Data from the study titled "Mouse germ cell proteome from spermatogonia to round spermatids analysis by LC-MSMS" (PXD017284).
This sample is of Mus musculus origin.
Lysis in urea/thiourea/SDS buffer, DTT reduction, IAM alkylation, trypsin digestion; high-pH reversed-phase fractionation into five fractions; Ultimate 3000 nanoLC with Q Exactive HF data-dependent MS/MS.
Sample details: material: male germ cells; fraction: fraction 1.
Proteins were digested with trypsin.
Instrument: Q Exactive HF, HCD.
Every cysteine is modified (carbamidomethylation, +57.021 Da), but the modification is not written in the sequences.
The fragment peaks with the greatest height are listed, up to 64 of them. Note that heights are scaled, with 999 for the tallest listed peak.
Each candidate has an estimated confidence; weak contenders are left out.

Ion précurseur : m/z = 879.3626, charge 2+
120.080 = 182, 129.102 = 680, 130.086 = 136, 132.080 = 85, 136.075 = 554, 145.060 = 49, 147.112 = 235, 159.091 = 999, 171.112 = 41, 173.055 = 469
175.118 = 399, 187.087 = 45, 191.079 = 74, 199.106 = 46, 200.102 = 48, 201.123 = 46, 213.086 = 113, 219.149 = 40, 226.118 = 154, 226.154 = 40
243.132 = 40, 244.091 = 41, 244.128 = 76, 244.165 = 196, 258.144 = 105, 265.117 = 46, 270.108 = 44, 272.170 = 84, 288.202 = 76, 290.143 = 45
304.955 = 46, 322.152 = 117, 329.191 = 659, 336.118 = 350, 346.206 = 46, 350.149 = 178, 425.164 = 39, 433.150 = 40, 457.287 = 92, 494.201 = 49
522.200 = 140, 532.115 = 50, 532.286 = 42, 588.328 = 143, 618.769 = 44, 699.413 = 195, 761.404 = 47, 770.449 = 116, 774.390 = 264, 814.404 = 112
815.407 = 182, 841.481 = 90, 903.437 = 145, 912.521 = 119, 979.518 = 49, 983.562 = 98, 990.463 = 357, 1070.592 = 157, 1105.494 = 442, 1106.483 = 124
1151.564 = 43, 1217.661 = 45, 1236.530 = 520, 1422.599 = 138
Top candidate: [Carbamyl]-EYWMDSEGEMKPGR
Probability correct: 90%
Modified residues: carbamylation on the N-terminus | Explained intensity: 59% | Cleavages seen: 11 of 13 | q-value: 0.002 | Protein: Activated RNA polymerase II transcriptional coactivator p15 (Sub1, P11031) | Protein's organism: Mus musculus | Order taken from the database: G8-E9, P12-G13
Annotated peaks:
* 175.118 = y1
* 329.191 = y3
* 457.287 = y4
* 588.328 = y5
* 774.390 = y7
* 903.437 = y8
* 990.463 = y9
* 1105.494 = y10
* 1236.530 = y11
* 618.769 = y11++
* 1422.599 = y12
* 173.055 = b1
* 336.118 = b2
* 522.200 = b3
* 145.060 = a1
* 494.201 = a3
* 226.154 = int(KP)
* 322.152 = int(YW-CO)
* 350.149 = int(YW)
* 433.150 = int(WMD)
* 136.075 = Y immonium
* 159.091 = W immonium